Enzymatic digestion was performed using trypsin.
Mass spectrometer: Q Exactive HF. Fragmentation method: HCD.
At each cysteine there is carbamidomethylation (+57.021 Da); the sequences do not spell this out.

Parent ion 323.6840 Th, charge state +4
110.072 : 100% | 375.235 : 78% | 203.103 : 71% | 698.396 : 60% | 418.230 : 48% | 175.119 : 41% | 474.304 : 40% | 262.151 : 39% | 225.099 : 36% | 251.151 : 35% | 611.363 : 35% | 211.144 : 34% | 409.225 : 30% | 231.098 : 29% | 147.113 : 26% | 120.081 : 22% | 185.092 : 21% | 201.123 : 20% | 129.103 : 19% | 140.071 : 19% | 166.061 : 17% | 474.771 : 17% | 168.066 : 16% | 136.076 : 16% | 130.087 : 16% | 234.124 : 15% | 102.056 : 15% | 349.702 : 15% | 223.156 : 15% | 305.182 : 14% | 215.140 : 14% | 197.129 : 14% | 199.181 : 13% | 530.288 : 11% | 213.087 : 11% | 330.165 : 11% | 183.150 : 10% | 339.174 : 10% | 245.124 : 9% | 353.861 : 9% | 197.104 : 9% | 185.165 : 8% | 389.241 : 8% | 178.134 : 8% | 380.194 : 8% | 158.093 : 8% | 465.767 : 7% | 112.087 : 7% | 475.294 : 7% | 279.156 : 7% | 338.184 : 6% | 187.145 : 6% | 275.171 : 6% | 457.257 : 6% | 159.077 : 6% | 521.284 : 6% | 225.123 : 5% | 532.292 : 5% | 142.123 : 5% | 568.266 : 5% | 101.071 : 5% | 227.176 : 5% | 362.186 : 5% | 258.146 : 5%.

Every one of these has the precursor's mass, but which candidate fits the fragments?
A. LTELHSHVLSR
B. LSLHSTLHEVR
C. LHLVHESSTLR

Final answer: A, LTELHSHVLSR.

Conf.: 99%
Peak assignments: 102.056 E immonium, 110.072 H immonium, 112.087 R-NH3 immonium, 158.093 y1-NH3, 175.119 y1, 187.145 a2, 197.104 int. HS-CO, 197.129 b2-H2O, 201.123 int. LS, 203.103 int. TE-CO, 213.087 int. TE-H2O, 215.140 b2, 223.156 int. LH-CO, 225.099 int. HS, 231.098 int. TE, 245.124 y2-NH3, 251.151 int. LH, 262.151 y2, 279.156 y7³⁺, 338.184 int. LHS, 349.702 y6²⁺, 362.186 int. ELH-H2O, 375.235 y3, 380.194 int. ELH, 409.225 y7-H2O²⁺, 418.230 y7²⁺, 465.767 y8-H2O²⁺, 474.304 y4, 474.771 y8²⁺, 530.288 y9-H2O²⁺, 611.363 y5, 698.396 y6